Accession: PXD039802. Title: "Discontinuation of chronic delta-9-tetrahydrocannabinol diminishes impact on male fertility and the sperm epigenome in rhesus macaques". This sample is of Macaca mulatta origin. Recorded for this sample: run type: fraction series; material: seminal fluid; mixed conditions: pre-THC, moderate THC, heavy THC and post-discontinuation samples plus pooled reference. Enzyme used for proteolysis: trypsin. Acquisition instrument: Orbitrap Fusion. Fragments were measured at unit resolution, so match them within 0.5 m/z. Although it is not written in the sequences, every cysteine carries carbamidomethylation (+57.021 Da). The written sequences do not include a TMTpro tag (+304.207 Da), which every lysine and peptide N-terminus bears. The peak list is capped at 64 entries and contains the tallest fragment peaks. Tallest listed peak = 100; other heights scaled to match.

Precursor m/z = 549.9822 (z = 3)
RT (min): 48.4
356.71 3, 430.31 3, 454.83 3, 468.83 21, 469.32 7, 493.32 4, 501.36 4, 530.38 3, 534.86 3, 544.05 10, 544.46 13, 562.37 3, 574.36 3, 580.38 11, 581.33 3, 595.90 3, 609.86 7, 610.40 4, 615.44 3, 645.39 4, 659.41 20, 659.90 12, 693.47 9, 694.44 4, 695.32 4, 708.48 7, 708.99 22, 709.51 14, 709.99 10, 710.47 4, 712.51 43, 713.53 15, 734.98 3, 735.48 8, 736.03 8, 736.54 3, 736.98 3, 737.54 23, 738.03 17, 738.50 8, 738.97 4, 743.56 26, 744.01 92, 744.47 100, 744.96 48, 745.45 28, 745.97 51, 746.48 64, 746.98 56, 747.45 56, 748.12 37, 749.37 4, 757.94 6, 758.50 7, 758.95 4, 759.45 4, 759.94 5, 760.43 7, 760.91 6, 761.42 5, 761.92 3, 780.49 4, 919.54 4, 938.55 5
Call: GMSISRPNAVVGR [confident]
Modifications: only the fixed ones; Share of listed intensity explained: 21%; Bonds covered: 11 of 12
Annotation: 430.31: y4 | 468.83: b6++ | 493.32: b2 | 501.36: y5 | 534.86: y10++ | 544.05: p-H2O+++ | 562.37: b3-H2O | 580.38: b3 | 581.33: b3 13C | 615.44: y6 | 659.41: b10++ | 693.47: b4 | 694.44: b4 13C | 708.99: b11++ | 712.51: y7 | 713.53: y7 13C | 737.54: b12++ | 780.49: b5